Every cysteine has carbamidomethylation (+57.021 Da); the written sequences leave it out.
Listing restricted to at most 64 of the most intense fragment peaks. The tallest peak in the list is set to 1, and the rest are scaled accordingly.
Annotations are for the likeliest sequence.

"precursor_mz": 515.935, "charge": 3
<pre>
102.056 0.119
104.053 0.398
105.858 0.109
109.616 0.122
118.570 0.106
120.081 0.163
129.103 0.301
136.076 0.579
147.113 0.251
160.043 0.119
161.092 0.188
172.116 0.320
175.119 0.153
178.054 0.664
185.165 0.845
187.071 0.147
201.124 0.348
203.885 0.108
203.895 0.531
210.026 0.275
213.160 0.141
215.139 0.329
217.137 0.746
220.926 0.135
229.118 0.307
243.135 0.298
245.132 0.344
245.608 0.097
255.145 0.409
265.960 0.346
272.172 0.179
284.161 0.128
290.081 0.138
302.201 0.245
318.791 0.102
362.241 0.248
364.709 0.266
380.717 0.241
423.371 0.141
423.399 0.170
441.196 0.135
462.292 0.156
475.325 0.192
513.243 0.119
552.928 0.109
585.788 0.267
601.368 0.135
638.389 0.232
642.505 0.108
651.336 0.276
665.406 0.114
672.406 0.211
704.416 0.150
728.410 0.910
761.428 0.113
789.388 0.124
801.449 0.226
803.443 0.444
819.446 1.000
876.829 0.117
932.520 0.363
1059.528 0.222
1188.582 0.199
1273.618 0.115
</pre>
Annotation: 102.056 imm E; 104.053 imm M; 129.103 y1-H2O; 136.076 imm Y; 147.113 y1; 217.137 a2; 245.132 b2; 362.241 y3; 475.325 y4; 585.788 y9-H2O^2; 638.389 y5; 651.336 y10^2; 801.449 y6; 1059.528 y8; 1188.582 y9
Assignment: MLLEEEYYLSKK
Conf.: 99%
PTMs: none
Calculated monoisotopic mass: 1544.7796 Da
Explained intensity: 27%
Cleavages seen: 8 of 11
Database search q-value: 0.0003
Species: Homo sapiens
Observed mass: 1544.783 Da

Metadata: Organism: Homo sapiens. Sample conditions: strain: NB4; material: cells; extract: neutravidin pulldown of biotinylated proteins; method: BioID, label-free DDA, Q Exactive HF-X. Digestion was done with trypsin. Precursors were fragmented using HCD.